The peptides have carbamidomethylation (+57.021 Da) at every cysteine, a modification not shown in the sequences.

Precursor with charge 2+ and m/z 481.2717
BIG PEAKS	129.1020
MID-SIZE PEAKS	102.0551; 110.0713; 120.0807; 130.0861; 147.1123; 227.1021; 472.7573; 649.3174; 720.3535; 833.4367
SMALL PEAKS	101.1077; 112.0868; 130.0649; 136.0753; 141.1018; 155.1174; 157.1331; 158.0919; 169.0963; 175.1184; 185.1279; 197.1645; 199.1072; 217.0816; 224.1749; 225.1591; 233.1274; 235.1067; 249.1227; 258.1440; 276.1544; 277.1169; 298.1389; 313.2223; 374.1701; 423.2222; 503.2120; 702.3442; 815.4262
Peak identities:
147.11,y1
276.15,y2
423.22,y3
649.32,y5
720.35,y6
833.44,y7
313.22,b3
815.43,b7
129.10,y1-H2O
130.09,y1-NH3
258.14,y2-H2O
702.34,y6-H2O
224.17,b2-H2O
225.16,b2-NH3
101.11,a1
472.76,p-NH3++
141.10,internal-AP-CO
157.13,internal-LA-CO
169.10,internal-AP
185.13,internal-LA
199.11,internal-PE-CO
227.10,internal-PE
249.12,internal-EF-CO
277.12,internal-EF
298.14,internal-APE
374.17,internal-PEF
503.21,internal-PEFE
102.06,immonium E
120.08,immonium F
Suggested sequence: KLAPEFEK
Confidence: 0.99
Lower-ranked matches: n/a
Modifications: none
Calculated monoisotopic mass: 960.5280 Da
Precursor mass error: +0.8 ppm
Intensity explained: 86%
Backbone bonds with an ion: 6 of 7
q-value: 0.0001
Measured neutral mass: 960.529 Da
Order taken from the database: P4-E5

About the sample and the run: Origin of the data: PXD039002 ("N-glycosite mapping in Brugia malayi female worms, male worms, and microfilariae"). Organism(s): Brugia malayi. Experimental condition: material: whole worms; time: adult male; treatment: PNGase F deglycosylation in 18O water; extract: total tryptic peptides (no enrichment). The protease used was trypsin. What were the spectra measured on? Q Exactive.